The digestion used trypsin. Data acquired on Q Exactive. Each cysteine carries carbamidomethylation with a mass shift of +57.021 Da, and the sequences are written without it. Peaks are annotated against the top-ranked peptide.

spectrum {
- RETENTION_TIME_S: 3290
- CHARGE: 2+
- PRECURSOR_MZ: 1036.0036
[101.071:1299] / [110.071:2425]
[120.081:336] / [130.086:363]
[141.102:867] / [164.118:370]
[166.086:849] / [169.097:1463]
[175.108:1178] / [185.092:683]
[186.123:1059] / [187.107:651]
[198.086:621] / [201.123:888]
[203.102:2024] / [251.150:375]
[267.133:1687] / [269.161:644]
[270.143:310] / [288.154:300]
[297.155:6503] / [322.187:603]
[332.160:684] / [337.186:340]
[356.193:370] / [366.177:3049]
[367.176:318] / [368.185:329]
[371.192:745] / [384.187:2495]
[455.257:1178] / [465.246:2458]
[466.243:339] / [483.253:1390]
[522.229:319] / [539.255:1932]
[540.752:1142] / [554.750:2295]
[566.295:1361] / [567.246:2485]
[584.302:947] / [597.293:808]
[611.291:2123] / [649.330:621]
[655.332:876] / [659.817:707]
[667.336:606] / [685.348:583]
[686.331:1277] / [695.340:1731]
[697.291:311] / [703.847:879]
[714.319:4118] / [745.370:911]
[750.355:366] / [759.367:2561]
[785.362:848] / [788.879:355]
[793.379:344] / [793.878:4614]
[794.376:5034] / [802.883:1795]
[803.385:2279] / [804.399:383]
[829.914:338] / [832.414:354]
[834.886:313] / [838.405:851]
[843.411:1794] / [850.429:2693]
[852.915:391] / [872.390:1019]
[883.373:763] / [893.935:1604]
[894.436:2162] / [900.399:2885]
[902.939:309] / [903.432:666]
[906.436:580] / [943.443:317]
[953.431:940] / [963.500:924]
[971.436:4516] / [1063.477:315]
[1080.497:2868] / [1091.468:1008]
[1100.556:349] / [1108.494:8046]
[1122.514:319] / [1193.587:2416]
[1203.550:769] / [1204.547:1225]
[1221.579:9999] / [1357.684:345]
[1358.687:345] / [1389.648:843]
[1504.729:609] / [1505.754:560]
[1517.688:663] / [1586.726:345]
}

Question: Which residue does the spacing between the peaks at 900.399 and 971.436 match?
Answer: The distance between the peaks is 71.037, which fits the residue mass of alanine (A), 71.037.

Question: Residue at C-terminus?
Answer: Residue: phenylalanine (F).

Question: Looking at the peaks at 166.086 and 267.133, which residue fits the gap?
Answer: That is a gap of 101.047, so it matches threonine (T) (residue mass 101.048).

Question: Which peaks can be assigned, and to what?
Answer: b10 (1221.579); b9 (1108.494); int. PAQ (297.155); b14-NH3²⁺ (794.376); b14-H2O²⁺ (793.878); b8 (971.436); b6 (714.319); b7 (900.399); a9 (1080.497); y8 (850.429); b13²⁺ (759.367); int. PAQS (384.187); b5 (567.246); immonium H (110.071); a10 (1193.587); b9²⁺ (554.750); b14²⁺ M+1 (803.385); b16-NH3²⁺ (894.436); b10²⁺ (611.291); int. TT (203.102); a5 (539.255); b14²⁺ (802.883); b15-H2O²⁺ (843.411); b12²⁺ (695.340); y2 (267.133); b16-H2O²⁺ (893.935); int. PA (169.097); int. PAQSV (483.253); immonium Q (101.071); b12-H2O²⁺ (686.331); b10-NH3 (1204.547); int. TT-CO (175.108); b9-NH3 (1091.468); int. PAQSVT (584.302); b8-H2O (953.431); b2 (201.123); int. PA-CO (141.102); y1 (166.086); b7-NH3 (883.373); b11²⁺ (659.817); int. TT-H2O (185.092); int. SV (187.107); int. AHL (322.187); int. HL (251.150); b13-H2O²⁺ (750.355); y8-H2O (832.414); y12 (1357.684); y12 M+1 (1358.687); immonium F (120.081); y3 (368.185); a8 (943.443); b6-NH3 (697.291); b16²⁺ (902.939); a3 (288.154)

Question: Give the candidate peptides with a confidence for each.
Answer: VTDNHFWAHLPAQSVTTF (prob. 99%)

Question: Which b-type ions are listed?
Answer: b2, b5, b6, b7, b8, b9, b10, b11, b12, b13, b14 and b16.